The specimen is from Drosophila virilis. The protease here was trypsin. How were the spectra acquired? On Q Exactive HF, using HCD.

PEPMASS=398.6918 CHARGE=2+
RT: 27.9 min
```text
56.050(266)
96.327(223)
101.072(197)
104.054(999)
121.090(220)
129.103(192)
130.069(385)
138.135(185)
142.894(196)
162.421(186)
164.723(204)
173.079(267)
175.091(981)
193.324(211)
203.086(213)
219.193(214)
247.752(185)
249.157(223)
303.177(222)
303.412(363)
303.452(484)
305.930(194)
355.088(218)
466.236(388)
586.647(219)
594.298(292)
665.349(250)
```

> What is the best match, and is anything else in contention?
MAQYAGR (confidence 95%)

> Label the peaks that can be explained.
immonium Q: 101.072
immonium M: 104.054
a2+: 175.091
b2+: 203.086
y3+: 303.177
y4+: 466.236
y5+: 594.298
y6+: 665.349